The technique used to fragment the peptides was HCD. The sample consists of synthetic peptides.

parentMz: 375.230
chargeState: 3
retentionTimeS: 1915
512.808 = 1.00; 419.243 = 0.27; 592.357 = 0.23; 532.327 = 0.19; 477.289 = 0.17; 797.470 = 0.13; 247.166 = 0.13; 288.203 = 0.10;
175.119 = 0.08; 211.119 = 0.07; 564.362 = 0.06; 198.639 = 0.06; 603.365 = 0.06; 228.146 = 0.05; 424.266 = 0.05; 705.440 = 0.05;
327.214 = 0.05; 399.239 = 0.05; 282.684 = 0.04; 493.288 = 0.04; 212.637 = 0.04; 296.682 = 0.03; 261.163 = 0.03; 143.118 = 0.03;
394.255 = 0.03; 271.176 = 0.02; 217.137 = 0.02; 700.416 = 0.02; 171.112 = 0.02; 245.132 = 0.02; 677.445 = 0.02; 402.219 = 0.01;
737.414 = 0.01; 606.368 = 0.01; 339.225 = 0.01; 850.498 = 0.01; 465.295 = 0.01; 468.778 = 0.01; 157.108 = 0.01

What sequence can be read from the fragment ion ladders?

At charge 3+, a precursor m/z of 375.230 gives a neutral mass of 1122.668 Da.

y series, C-terminal residue first, counted from water plus a proton (19.018):
y1 175.119: +156.101 = R
y2 288.203: +113.084 = L/I
y3 419.243: +131.040 = M
y4 532.327: +113.084 = L/I
y5 603.365: +71.038 = A
y6 700.416: +97.051 = P
y7 797.470: +97.054 = P
The gap from the last y ion to the whole peptide (MH+) is 326.21, which corresponds to a stretch of undetermined residues

In the b series, reading runs from the N-terminus and begins at a proton (1.007):
b2 171.112: +170.105 = a gap consistent with A + V, or G + L/I
b3 327.214: +156.102 = R
b4 424.266: +97.052 = P
b6 592.357: +168.091 = a gap consistent with A + P
b7 705.440: +113.083 = L/I
From the final b ion to the full peptide (MH+, water subtracted): 400.22 = a stretch of undetermined residues

That gives [170.105]RPPALMLR; these steps do not settle the rest. L = Leu or Ile.

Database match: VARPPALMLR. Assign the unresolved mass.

170.105 = VA (calculated 170.106)
Peptide mass: 1122.670 Da (calculated).

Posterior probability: 99%
Assigned peaks:
a2	143.118
y1-H2O	157.108
b2	171.112
y1	175.119
b4++	212.637
internal LM-CO	217.137
internal AR	228.146
internal LM	245.132
b5++	261.163
y2-NH3	271.176
y2	288.203
b6++	296.682
b3	327.214
y7++	399.239
y3-NH3	402.219
y3	419.243
b4	424.266
y8-NH3++	468.778
y8++	477.289
y9++	512.808
y4	532.327
a6	564.362
b6	592.357
y5	603.365
a7	677.445
y6	700.416
b7	705.440
y7	797.470